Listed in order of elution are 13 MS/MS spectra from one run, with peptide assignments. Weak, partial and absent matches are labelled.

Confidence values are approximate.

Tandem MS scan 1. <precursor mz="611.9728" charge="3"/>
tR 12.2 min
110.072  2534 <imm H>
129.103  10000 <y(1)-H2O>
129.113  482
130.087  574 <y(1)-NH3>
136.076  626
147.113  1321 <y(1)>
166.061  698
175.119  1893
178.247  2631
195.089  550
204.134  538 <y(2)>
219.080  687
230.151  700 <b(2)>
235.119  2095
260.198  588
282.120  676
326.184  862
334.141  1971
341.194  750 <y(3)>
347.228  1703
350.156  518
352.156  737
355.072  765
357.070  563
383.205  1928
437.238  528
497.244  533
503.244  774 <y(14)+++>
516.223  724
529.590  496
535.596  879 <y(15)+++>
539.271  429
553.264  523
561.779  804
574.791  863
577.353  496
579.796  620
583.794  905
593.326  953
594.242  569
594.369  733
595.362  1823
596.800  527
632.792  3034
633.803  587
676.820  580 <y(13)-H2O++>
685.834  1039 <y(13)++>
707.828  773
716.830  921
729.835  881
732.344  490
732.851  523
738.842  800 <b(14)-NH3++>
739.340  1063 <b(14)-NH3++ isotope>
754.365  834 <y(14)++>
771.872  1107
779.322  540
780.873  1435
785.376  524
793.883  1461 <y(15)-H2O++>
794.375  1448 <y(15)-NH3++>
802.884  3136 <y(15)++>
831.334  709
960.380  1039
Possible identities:
1. TKPHVNVGTIGHVDHGK + a calcium ion in place of two protons (+37.947 Da) (site open), probability 40%
2. anything else, probability 60%
Precursor neutral mass: 1832.897 Da

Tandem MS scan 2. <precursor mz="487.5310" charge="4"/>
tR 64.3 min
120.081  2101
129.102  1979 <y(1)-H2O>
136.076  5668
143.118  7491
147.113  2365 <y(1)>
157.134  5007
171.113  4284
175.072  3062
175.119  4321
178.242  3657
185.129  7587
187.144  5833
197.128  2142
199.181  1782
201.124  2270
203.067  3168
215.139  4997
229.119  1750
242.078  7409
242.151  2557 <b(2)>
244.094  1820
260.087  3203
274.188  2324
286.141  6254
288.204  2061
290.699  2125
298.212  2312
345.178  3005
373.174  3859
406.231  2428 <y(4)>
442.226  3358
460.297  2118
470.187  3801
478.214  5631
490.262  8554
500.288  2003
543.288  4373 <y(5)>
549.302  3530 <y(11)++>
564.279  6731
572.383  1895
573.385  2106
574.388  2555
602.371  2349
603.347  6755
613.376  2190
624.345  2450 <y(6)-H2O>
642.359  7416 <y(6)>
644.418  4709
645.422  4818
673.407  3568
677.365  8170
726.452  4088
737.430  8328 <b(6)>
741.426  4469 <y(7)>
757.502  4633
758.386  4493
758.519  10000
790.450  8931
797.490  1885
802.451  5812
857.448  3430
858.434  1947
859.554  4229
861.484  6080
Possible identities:
1. LQRPLELGADLVVHSATK, probability 90%
Mass error: -0.0 ppm; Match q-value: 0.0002; Precursor neutral mass: 1946.095 Da

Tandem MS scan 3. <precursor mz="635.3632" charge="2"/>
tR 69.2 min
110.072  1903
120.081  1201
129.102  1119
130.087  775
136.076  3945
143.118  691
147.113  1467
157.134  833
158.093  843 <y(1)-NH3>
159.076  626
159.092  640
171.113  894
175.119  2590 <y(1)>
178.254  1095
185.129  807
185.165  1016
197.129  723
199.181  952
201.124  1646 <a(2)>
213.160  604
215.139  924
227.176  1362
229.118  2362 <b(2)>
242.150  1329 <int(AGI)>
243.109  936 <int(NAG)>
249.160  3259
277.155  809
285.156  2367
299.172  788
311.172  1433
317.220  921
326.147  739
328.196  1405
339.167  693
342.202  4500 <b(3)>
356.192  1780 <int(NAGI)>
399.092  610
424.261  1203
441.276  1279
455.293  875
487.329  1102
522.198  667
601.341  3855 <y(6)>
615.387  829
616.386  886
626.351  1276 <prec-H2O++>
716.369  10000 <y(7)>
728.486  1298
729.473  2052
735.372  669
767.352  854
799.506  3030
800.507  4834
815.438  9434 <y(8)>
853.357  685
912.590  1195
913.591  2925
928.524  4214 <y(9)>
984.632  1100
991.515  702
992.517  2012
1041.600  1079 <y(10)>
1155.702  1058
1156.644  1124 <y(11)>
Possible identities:
1. LDILVN[+0.9840]NAGIAR, probability 98%
Mass error: +2.4 ppm; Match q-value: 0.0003; Precursor neutral mass: 1268.712 Da

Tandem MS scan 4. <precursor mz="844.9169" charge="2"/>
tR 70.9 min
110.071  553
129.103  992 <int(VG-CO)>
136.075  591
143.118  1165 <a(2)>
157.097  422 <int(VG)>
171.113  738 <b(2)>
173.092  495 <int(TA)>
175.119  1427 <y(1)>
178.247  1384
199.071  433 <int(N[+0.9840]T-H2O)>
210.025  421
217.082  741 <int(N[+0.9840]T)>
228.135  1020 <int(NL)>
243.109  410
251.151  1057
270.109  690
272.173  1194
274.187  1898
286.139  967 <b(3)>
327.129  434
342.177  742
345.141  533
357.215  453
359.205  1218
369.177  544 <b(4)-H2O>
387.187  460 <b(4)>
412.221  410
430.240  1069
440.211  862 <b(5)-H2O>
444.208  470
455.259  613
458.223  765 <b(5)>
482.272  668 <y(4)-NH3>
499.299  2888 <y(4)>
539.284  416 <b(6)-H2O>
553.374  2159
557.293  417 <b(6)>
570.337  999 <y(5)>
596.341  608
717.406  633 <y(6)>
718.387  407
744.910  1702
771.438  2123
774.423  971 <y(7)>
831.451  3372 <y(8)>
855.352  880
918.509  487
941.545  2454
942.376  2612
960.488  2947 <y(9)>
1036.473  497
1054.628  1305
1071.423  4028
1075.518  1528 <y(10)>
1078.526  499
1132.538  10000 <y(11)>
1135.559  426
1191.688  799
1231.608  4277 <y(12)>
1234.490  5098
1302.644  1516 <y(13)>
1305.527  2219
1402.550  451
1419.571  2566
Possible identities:
1. GLN[+0.9840]TAVGDEGGFAPNLR, probability 99%
Mass error: +1.6 ppm; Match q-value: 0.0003; Precursor neutral mass: 1687.819 Da

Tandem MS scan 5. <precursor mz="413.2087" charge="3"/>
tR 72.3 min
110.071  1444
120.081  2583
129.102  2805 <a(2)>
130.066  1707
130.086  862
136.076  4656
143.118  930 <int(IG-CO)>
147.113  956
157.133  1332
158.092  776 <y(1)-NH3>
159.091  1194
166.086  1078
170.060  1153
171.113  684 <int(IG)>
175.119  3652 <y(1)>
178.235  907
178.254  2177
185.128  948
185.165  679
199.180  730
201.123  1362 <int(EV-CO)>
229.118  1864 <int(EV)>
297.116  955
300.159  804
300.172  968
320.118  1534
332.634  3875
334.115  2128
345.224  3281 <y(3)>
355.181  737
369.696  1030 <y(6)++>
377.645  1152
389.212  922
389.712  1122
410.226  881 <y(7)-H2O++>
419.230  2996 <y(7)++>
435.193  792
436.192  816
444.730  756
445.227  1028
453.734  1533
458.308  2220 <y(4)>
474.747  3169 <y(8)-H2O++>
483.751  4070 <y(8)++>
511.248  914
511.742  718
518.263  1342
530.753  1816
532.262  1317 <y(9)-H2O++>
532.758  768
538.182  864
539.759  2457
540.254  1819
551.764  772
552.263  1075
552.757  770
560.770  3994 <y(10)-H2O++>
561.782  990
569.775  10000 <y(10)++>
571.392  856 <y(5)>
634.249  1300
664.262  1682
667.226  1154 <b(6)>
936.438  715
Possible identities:
1. VGDEVEIIGLR, carrying a calcium ion in place of two protons (+37.947 Da) at an undetermined site, probability 90%
Precursor neutral mass: 1236.604 Da

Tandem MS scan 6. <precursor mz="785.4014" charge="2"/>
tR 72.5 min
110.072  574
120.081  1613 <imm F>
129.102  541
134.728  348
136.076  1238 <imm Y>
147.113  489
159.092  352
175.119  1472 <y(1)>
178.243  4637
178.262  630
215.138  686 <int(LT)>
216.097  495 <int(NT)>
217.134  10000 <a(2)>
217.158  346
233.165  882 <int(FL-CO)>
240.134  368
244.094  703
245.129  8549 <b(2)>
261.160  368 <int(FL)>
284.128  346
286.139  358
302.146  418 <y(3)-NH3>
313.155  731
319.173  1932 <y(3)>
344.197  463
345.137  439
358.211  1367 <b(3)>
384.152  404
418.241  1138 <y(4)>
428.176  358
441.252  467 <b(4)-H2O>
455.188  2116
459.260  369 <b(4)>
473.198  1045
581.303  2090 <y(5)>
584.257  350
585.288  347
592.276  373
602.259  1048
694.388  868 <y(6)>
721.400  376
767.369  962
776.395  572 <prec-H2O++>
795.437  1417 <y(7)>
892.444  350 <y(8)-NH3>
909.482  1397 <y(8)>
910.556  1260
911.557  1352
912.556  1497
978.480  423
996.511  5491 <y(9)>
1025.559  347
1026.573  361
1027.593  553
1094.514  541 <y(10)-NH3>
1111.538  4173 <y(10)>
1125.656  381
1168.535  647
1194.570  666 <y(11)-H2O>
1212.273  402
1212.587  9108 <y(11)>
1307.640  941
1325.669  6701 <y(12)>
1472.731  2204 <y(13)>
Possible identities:
1. PFLTDSNTLYVGSR, probability 99%
Mass error: +3.0 ppm; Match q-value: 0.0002; Precursor neutral mass: 1568.788 Da

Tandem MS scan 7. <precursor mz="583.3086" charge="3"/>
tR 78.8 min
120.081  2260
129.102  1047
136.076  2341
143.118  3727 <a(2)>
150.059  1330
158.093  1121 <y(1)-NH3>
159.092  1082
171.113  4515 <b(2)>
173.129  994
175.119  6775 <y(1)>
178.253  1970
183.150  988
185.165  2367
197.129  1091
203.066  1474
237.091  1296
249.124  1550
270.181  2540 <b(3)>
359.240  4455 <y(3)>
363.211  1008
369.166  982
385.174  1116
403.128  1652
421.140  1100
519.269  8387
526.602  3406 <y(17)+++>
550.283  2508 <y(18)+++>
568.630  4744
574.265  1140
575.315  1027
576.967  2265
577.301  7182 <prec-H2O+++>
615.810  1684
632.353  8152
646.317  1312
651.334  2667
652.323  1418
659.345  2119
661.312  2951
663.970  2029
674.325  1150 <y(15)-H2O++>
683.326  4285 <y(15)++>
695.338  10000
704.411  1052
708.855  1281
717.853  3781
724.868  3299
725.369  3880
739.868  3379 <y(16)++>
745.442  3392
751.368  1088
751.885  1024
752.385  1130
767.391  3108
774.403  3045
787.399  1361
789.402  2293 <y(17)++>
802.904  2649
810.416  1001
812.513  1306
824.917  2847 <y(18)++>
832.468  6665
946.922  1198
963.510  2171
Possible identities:
1. VAVIGSGPAGLTAAADLAR plus a potassium ion in place of a proton (+37.956 Da), site not determined, probability 40%
2. anything else, probability 60%
Precursor neutral mass: 1746.904 Da

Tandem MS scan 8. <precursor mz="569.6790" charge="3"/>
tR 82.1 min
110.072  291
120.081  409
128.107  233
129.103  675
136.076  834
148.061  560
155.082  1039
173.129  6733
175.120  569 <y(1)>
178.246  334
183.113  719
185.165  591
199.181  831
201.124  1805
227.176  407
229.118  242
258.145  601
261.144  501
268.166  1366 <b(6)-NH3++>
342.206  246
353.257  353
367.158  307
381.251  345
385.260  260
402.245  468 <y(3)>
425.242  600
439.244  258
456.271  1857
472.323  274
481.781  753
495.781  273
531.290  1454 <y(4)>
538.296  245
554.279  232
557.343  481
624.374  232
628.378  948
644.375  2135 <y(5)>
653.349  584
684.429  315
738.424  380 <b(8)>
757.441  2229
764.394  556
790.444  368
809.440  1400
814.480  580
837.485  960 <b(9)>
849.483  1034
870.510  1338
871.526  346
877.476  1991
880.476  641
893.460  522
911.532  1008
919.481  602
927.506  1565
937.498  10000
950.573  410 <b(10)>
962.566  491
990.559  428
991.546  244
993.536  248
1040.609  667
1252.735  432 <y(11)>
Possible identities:
1. AAALKPGEVLLLENLR, probability 90%
Mass error: +3.6 ppm; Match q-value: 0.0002; Precursor neutral mass: 1706.015 Da

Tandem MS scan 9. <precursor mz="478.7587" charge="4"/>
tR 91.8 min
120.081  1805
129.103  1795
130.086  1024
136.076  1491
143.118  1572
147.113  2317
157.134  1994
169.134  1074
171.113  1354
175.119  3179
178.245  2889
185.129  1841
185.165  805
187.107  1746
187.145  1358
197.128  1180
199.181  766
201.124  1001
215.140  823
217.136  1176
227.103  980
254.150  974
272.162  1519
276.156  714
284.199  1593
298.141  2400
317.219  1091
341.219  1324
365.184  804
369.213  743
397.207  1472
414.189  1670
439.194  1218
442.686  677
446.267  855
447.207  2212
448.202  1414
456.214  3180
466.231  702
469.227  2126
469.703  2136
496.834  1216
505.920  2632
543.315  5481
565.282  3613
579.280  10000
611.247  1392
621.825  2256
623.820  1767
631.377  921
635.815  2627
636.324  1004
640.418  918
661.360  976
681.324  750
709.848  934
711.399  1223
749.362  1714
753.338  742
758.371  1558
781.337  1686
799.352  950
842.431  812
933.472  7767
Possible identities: unknown
Precursor neutral mass: 1911.006 Da

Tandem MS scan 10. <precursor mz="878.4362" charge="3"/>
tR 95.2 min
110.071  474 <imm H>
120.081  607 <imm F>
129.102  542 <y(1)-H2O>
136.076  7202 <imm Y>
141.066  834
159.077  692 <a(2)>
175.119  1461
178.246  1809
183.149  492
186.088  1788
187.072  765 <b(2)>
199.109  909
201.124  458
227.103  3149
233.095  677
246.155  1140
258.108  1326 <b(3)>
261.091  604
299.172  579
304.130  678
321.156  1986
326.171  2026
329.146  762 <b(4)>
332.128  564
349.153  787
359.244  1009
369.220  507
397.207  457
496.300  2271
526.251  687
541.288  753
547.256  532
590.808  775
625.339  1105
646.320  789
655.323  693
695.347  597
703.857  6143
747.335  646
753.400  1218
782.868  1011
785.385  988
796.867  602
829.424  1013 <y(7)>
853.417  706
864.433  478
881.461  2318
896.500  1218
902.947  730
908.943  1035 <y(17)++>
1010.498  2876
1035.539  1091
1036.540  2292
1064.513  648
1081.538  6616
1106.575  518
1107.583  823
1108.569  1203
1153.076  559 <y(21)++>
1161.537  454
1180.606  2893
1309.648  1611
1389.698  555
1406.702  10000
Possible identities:
1. DAAAFIVEPIQGEGGVIVPHDGYLK and a calcium ion in place of two protons (+37.947 Da), position not fixed by the fragments, probability 40%
2. anything else, probability 60%
Precursor neutral mass: 2632.287 Da

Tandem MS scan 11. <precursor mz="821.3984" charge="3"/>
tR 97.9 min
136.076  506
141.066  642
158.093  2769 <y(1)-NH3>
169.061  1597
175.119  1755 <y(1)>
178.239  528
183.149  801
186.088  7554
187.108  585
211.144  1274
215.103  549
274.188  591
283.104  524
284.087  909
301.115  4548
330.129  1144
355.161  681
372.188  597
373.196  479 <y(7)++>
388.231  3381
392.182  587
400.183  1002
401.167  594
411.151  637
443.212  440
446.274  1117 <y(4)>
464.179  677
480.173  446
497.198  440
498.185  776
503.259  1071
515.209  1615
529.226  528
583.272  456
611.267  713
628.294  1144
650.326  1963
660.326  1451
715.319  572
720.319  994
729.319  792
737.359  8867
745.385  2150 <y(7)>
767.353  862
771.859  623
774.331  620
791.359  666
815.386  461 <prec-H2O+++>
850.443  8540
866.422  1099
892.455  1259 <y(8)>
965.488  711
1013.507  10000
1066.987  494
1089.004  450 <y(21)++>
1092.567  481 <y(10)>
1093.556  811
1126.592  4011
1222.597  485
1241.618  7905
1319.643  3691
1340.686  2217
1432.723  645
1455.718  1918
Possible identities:
1. ATITNMGAELGATTSIFPSDAVTR with a potassium ion in place of a proton (+37.956 Da) (unlocalised), probability 40%
2. anything else, probability 60%
Precursor neutral mass: 2461.173 Da

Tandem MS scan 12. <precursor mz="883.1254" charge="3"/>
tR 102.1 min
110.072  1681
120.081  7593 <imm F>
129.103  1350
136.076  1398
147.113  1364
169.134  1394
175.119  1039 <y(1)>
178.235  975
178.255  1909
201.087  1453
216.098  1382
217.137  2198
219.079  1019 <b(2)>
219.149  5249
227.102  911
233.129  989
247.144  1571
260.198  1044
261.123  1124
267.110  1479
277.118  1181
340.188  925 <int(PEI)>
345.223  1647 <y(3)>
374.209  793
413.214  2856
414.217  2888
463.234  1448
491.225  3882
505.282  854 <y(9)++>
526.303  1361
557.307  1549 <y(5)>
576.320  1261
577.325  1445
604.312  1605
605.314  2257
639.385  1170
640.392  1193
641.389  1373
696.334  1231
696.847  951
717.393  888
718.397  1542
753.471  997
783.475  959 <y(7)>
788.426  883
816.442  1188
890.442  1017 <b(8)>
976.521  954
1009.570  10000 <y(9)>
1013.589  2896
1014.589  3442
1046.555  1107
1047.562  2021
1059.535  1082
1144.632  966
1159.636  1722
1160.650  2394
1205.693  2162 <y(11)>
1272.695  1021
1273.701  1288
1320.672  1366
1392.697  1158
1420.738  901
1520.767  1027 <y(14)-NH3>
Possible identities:
1. SMDKDSILFAM[+15.9949]ANPVPEILPDVAR selected as M+2, probability 70%
2. anything else, probability 30%
Precursor neutral mass: 2646.354 Da (M+2 peak)

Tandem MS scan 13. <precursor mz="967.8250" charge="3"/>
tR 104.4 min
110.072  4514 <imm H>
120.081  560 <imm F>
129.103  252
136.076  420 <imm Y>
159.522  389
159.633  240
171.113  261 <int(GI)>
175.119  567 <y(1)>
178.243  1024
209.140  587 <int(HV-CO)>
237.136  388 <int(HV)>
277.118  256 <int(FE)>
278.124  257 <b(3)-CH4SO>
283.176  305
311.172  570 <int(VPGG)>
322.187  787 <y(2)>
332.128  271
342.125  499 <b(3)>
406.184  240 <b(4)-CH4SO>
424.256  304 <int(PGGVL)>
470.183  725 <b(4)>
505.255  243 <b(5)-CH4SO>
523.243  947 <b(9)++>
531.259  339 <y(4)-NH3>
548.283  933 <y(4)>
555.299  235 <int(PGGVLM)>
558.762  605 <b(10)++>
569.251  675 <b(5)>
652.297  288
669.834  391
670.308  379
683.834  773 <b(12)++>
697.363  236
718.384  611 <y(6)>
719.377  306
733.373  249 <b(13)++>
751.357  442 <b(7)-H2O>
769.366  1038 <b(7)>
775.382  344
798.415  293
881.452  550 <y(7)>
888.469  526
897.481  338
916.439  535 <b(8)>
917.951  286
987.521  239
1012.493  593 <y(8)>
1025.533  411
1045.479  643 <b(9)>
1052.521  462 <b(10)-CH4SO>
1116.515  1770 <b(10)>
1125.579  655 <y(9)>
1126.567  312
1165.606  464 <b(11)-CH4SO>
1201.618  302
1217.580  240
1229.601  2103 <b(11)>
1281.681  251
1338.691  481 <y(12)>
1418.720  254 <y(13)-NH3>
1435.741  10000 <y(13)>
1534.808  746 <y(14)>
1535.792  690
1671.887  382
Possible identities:
1. M[+15.9949]GHQVTVFEALHVPGGVLMYGIPEFR selected as M+1, probability 99%
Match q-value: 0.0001; Precursor neutral mass: 2900.453 Da (M+1 peak)

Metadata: Taxonomy: Moorella thermoacetica ATCC 39073. Sample details: strain: ATCC 39073. The protease used was trypsin. Instrument and fragmentation method: Orbitrap Fusion Lumos, HCD.